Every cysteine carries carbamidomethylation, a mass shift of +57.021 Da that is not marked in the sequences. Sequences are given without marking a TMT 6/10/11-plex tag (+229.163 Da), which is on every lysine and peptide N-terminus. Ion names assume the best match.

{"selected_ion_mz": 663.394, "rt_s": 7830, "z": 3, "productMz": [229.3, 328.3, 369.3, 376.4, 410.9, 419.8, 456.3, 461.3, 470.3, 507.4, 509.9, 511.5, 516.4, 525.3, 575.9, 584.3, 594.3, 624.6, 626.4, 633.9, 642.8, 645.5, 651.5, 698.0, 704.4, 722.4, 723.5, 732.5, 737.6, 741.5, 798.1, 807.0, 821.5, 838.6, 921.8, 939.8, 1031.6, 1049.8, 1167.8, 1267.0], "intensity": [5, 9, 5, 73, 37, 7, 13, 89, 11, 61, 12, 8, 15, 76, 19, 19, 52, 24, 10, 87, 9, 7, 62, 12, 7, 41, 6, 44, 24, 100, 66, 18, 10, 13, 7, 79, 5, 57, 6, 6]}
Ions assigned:
- 376.4: y1
- 507.4: y2
- 594.3: y3
- 722.4: y4
- 821.5: y5
- 1049.8: y7
- 525.3: y7^2
- 575.9: y8^2
- 626.4: y9^2
- 511.5: b3
- 624.6: b4
- 737.6: b5
- 369.3: b5^2
- 838.6: b6
- 419.8: b6^2
- 939.8: b7
- 470.3: b7^2
- 1167.8: b9
- 584.3: b9^2
- 1267.0: b10
- 633.9: b10^2
- 698.0: b11^2
- 741.5: b12^2
- 807.0: b13^2
- 704.4: y4-18
- 1031.6: y7-18
- 516.4: y7-18^2
- 921.8: b7-18
- 461.3: b7-18^2
- 509.9: b8-18^2
- 732.5: b12-18^2
- 798.1: b13-18^2
- 723.5: y4+i
Ranking:
#1 APILITTPMVQSMK (0.99)
Elemental formula: C84[13C]8H160N18[15N]2O23S2
Calculated monoisotopic mass: 1987.1616 Da
Bond coverage: 10 of 13
Protein match: NAD(P) transhydrogenase, mitochondrial (PAPYR_8461, B0F474)
Location: 804-817
Observed mass: 1987.160 Da
Residues whose order the peaks leave open: A1-I3, P8-M9

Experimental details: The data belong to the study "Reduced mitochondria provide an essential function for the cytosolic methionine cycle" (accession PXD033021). The sample is from Paratrimastix pyriformis. Recorded for this sample: material: cells; tmt channels: differential centrifugation subcellular fractions (LOPIT). Digest: trypsin. Acquisition: CID on Orbitrap Fusion. Fragment m/z values are accurate only to about 0.5.